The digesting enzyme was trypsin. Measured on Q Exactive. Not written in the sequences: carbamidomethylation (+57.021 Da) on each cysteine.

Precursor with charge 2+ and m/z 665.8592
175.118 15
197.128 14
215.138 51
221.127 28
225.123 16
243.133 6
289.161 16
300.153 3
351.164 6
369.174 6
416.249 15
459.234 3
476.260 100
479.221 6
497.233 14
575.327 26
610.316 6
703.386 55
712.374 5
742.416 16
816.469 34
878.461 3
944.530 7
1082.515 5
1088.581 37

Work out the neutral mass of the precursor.
Multiplying (m/z − 1.00728) by 2 gives a neutral mass of 1329.704 Da.

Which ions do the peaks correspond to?
175.118  y1
476.260  y4
575.327  y5
703.386  y6
816.469  y7
944.530  y8
1088.581  y10
243.133  b2
300.153  b3
459.234  y4-NH3
225.123  b2-H2O
369.174  b4-H2O
497.233  b5-H2O
610.316  b6-H2O
215.138  a2
197.128  internal-VP

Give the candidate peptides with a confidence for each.
EIGSQIQVPGFR
Confidence in the match: very strong

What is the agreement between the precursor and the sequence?
Computed m/z 665.8593, giving -0.2 ppm error.